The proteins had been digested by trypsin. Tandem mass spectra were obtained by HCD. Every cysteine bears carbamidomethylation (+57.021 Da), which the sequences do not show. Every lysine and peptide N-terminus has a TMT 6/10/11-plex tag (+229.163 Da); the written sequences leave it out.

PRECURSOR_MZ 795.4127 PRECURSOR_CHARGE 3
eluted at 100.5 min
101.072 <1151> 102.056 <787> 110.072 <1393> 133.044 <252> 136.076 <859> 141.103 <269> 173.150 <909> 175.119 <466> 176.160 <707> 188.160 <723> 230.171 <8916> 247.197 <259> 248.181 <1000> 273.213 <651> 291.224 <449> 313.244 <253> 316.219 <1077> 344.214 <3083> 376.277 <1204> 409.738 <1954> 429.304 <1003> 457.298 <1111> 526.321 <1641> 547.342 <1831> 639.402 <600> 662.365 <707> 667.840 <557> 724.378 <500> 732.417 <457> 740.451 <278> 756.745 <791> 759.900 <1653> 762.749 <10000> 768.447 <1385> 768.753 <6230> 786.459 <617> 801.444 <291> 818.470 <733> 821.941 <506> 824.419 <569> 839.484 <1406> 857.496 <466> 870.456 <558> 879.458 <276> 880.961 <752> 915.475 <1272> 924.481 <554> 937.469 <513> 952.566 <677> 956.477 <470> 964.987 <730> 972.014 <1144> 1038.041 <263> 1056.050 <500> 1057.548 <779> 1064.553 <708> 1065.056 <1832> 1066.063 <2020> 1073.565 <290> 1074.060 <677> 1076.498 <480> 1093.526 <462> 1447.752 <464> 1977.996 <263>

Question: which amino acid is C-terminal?
K, lysine.

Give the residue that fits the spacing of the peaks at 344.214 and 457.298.
That is a gap of 113.084, so it matches leucine or isoleucine (L/I) (residue mass 113.084).

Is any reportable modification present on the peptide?
Yes. To be listed: phosphorylation on S3.

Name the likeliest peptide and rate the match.
NLS(+79.97)LEAIQLCDRDGNK
ID confidence: confident, 99%

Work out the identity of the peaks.
376.277 (y1 +K) | 547.342 (y3 +GN) | 662.365 (y4 +D) | 818.470 (y5 +R) | 409.738 (y5 2+) | 1093.526 (y7 +CD) | 667.840 (y9 2+ +QL) | 1447.752 (y10 +I) | 724.378 (y10 2+) | 759.900 (y11 2+ +A) | 824.419 (y12 2+ +E) | 880.961 (y13 2+ +L) | 344.214 (b1 +N) | 457.298 (b2 +L) | 937.469 (b6) | 801.444 (y5-NH3) | 915.475 (y6-H2O) | 1076.498 (y7-NH3) | 972.014 (y15-H3PO4 2+) | 526.321 (b3-H3PO4) | 639.402 (b4-H3PO4) | 768.447 (b5-H3PO4) | 839.484 (b6-H3PO4) | 952.566 (b7-H3PO4) | 870.456 (b13-H3PO4 2+) | 316.219 (a1) | 429.304 (a2) | 762.749 (precursor-H3PO4 3+) | 101.072 (immonium Q) | 102.056 (immonium E) | 133.044 (immonium C(cam)) | 230.171 (tag ion)

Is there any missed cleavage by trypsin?
1 left uncut: after R12.